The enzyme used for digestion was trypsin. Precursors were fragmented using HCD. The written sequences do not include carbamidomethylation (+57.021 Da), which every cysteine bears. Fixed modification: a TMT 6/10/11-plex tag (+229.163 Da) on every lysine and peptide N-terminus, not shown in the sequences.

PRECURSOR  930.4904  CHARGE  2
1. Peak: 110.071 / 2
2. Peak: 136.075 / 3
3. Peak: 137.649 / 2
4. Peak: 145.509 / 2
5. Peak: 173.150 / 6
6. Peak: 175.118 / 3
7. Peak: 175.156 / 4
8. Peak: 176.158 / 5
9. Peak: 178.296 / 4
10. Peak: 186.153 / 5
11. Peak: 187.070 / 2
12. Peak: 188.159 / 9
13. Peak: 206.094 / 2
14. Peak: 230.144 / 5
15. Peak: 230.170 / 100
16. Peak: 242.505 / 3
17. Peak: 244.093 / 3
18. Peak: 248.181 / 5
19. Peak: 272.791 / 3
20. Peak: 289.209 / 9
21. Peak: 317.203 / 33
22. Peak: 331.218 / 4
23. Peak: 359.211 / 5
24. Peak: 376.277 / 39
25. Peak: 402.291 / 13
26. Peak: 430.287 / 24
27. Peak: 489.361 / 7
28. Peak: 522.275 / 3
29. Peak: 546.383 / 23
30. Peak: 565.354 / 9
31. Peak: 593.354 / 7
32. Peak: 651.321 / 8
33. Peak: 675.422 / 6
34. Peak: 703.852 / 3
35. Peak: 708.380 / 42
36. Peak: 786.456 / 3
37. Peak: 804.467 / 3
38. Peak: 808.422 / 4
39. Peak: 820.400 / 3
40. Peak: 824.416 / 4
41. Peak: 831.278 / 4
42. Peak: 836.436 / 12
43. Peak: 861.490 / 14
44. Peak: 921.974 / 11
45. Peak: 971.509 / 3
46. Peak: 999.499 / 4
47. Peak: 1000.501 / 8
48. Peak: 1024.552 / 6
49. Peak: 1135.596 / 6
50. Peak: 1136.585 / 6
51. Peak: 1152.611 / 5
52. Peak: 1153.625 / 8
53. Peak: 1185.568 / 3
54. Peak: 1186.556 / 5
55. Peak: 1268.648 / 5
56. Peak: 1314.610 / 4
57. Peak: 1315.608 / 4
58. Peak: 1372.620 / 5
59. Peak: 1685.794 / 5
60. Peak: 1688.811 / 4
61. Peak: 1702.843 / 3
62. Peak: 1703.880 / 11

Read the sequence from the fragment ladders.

The precursor ion (m/z 930.4904, charge 2+) has a neutral mass of 1858.966 Da.

The y series goes from the C-terminus, and its starting value is water plus a proton (19.018):
y1 376.277: +357.259 = K(+229.16)
y2 489.361: +113.084 = L/I
y3 546.383: +57.022 = G
y4 675.422: +129.039 = E
y5 804.467: +129.045 = E
y6 861.490: +57.023 = G
y7 1024.552: +163.062 = Y
y8 1152.611: +128.059 = Q
Gap from the last y ion to MH+: 707.36 = an open gap

b ions in order from the N-terminus, measured from a proton (1.007):
b1 317.203: +316.196 = S with the terminal +229.16
b2 430.287: +113.084 = L/I
b3 593.354: +163.067 = Y
b4 708.380: +115.026 = D
b5 836.436: +128.056 = Q
b6 999.499: +163.063 = Y
b 1185.568: +186.069 = a gap, perhaps W, or A + D, or E + G
b 1314.610: +129.042 = E
The last b ion falls 527.35 short of MH+ minus water, which corresponds to an open gap

Sequence matched: SLYDQYGEEGLK (theoretical mass 1858.972 Da). Caveat: nothing in these steps tells L from I.

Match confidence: confident
Fragment annotation: 136.075 = Y immonium; 230.170 = tag ion; 244.093 = internal DQ; 289.209 = a(1); 317.203 = b(1); 376.277 = y(1); 402.291 = a(2); 430.287 = b(2); 489.361 = y(2); 546.383 = y(3); 565.354 = a(3); 593.354 = b(3); 675.422 = y(4); 708.380 = b(4); 786.456 = y(5)-H2O; 804.467 = y(5); 836.436 = b(5); 861.490 = y(6); 921.974 = parent-NH3++; 971.509 = a(6); 999.499 = b(6); 1024.552 = y(7); 1135.596 = y(8)-NH3; 1152.611 = y(8); 1185.568 = b(8); 1314.610 = b(9); 1315.608 = b(9) isotope